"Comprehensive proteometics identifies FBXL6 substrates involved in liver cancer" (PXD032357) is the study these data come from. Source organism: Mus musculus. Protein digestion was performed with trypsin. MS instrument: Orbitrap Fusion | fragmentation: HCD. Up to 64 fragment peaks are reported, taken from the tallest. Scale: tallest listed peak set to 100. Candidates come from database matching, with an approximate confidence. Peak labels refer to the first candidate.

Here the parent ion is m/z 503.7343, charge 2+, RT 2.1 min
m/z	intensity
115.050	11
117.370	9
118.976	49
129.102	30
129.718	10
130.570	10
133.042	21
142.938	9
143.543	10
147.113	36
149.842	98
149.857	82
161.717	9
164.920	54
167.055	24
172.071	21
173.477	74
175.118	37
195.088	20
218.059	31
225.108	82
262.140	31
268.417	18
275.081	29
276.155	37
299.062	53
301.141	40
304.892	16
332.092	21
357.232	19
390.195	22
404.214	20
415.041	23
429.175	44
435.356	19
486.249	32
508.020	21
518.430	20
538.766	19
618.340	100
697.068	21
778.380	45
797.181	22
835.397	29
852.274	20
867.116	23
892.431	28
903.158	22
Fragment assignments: 147.113 -> y1 +K | 276.155 -> y2 +E | 404.214 -> y3 +Q | 618.340 -> y5 +LT | 778.380 -> y6 +C[+57.0215] | 835.397 -> y7 +G | 892.431 -> y8 +G | 115.050 -> b2 +GG | 172.071 -> b3 +G | 129.102 -> y1-18 | 275.081 -> internal GGC[+57.0215] | 133.042 -> Imm-C(cam)
Candidate: GGGGC[+57.0215]LTQEK
Reliability: 0.99
PTMs: carbamidomethylation on C5 | Error: -0.9 ppm | Intensity explained: 27% | Cleavages seen: 7 of 9 | Order taken from the database: L6-T7